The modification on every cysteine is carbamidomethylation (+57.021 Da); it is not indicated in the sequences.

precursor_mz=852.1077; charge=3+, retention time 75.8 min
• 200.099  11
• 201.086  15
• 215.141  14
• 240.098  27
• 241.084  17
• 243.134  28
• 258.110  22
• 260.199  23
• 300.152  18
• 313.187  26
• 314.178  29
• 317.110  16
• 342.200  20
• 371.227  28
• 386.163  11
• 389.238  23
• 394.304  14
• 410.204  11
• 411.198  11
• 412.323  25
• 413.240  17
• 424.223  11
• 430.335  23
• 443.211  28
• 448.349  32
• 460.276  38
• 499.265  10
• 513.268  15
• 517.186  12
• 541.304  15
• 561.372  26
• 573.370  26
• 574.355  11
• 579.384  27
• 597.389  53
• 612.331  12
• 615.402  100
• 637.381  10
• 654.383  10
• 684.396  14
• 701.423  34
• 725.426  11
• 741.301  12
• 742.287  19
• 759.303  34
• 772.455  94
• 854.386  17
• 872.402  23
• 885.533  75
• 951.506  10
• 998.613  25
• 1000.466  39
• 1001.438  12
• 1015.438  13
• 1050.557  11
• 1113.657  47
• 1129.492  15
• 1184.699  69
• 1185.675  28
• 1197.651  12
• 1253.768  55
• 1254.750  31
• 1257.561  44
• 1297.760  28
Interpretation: LEAESNDLQEQIADLLAQIAELK
Reliability: almost certain, 99%
PTMs: none | Chemical formula: C110H184N28O41 | Calculated monoisotopic mass: 2553.3174 Da | Error: -6.3 ppm | Observed mass: 2553.301 Da | Order taken from the database: L1-E2, A3-E4, S5-D7, L22-K23
Interpreted peaks:
• 200.099  11 (?)
• 201.086  15 (internal EA)
• 215.141  14 (a2+)
• 240.098  27 (internal QE-H2O)
• 241.084  17 (?)
• 243.134  28 (b2+)
• 258.110  22 (internal QE)
• 260.199  23 (y2+)
• 300.152  18 (?)
• 313.187  26 (internal QIA)
• 314.178  29 (?)
• 317.110  16 (internal SND)
• 342.200  20 (internal DLL)
• 371.227  28 (y3-H2O+)
• 386.163  11 (?)
• 389.238  23 (y3+)
• 394.304  14 (?)
• 410.204  11 (?)
• 411.198  11 (?)
• 412.323  25 (?)
• 413.240  17 (internal IADL)
• 424.223  11 (?)
• 430.335  23 (?)
• 443.211  28 (b4+)
• 448.349  32 (?)
• 460.276  38 (y4+)
• 499.265  10 (?)
• 513.268  15 (?)
• 517.186  12 (?)
• 541.304  15 (?)
• 561.372  26 (?)
• 573.370  26 (y5+)
• 574.355  11 (?)
• 579.384  27 (?)
• 597.389  53 (?)
• 612.331  12 (?)
• 615.402  100 (?)
• 637.381  10 (?)
• 654.383  10 (?)
• 684.396  14 (y6-NH3+)
• 701.423  34 (y6+)
• 725.426  11 (?)
• 741.301  12 (b7-H2O+)
• 742.287  19 (b7-NH3+)
• 759.303  34 (b7+)
• 772.455  94 (y7+)
• 854.386  17 (b8-H2O+)
• 872.402  23 (b8+)
• 885.533  75 (y8+)
• 951.506  10 (?)
• 998.613  25 (y9+)
• 1000.466  39 (b9+)
• 1001.438  12 (?)
• 1015.438  13 (?)
• 1050.557  11 (?)
• 1113.657  47 (y10+)
• 1129.492  15 (b10+)
• 1184.699  69 (y11+)
• 1185.675  28 (?)
• 1197.651  12 (?)
• 1253.768  55 (?)
• 1254.750  31 (?)
• 1257.561  44 (b11+)
• 1297.760  28 (y12+)

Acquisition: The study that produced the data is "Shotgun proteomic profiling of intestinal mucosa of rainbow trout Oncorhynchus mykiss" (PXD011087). The sample was sourced from Oncorhynchus mykiss. The proteins underwent trypsin digestion. The data come from TripleTOF 5600.